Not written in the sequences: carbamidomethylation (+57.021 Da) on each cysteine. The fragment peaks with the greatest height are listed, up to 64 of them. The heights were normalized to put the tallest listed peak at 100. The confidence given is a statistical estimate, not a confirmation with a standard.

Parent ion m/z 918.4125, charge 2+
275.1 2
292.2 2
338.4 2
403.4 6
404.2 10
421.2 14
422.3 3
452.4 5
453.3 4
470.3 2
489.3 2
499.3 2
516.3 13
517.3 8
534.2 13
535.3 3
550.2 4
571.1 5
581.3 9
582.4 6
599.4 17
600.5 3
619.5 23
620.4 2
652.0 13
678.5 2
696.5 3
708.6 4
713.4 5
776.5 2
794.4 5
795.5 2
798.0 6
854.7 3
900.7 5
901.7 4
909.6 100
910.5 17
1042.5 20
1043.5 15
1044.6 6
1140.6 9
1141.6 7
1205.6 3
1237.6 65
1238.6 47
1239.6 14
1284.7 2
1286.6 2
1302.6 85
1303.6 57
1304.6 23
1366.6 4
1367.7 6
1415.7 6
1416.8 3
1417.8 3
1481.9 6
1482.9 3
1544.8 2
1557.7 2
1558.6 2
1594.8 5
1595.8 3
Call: QYEIPYPTMYSSDNK, probability 99%
PTMs: none | Molecular formula: C82H118N18O28S | Monoisotopic mass: 1834.8084 Da | Precursor error: +1.1 ppm | Bond coverage: 8 of 14 | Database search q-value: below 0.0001 | Protein match: Glutathione S-transferase 3, mitochondrial (A0A8W8KKF6) | Residues: 42-56
What each peak is:
y5 550.2
y6 713.4
y9 1042.5
y10 1205.6
y11 1302.6
y11^2 652.0
y12 1415.7
y12^2 708.6
y13 1544.8
y14^2 854.7
b2 292.2
b3 421.2
b4 534.2
b6 794.4
b10 1286.6
y11-H2O 1284.7
b2-NH3 275.1
b3-H2O 403.4
b3-NH3 404.2
b4-H2O 516.3
b6-H2O 776.5
b13-H2O 1557.7
b13-NH3 1558.6
precursor-H2O^2 909.6
b3 iso1 422.3
b4 iso1 535.3
b6 iso1 795.5
y9 iso1 1043.5
y11 iso1 1303.6
y12 iso1 1416.8

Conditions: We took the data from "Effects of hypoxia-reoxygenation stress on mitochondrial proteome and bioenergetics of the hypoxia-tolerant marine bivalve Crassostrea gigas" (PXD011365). Origin (species): Magallana gigas. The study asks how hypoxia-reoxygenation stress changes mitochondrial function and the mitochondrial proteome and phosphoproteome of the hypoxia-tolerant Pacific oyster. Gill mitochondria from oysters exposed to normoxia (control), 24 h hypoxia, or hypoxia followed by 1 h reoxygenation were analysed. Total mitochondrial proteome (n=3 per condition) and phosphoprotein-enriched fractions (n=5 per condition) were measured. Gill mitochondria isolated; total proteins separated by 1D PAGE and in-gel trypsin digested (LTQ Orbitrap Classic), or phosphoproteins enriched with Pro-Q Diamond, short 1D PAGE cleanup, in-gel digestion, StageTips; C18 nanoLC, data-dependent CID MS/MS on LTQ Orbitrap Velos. Conditions of this sample: material: gill mitochondria; extract: phosphoprotein-enriched mitochondrial proteins. The proteins had been digested by trypsin. Fragmented using CID. Fragment tolerance: 0.5 m/z.